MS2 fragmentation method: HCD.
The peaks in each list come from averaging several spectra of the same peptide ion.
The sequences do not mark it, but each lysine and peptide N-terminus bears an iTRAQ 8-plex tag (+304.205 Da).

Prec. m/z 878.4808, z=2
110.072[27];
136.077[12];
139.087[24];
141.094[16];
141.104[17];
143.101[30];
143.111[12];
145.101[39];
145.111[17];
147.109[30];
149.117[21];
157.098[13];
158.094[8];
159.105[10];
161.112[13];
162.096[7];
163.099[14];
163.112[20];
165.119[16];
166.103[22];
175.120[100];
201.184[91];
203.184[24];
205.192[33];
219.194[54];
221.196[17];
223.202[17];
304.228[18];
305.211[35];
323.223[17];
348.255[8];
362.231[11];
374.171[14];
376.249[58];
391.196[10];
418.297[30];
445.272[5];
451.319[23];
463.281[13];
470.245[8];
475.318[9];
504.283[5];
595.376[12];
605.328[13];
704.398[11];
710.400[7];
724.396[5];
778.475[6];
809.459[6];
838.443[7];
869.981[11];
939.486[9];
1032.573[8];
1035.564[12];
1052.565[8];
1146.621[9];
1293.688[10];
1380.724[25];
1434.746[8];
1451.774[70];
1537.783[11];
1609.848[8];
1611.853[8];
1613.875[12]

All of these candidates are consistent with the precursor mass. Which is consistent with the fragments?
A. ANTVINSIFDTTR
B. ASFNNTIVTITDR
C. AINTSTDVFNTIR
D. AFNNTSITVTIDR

ASFNNTIVTITDR, labeled B.

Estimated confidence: 0.99
What each peak is: {"175.120": "y1", "376.249": "b1", "305.211": "whole tag", "1380.724": "y12", "374.171": "y3-NH3", "463.281": "b2", "605.328": "y5", "704.398": "y6", "869.981": "precursor-NH3++", "1293.688": "y11", "391.196": "y3", "1146.621": "y10", "939.486": "b6", "158.094": "y1-NH3", "1032.573": "y9", "348.255": "a1", "1052.565": "b7", "838.443": "b5", "445.272": "b2-H2O", "504.283": "y4", "724.396": "b4"}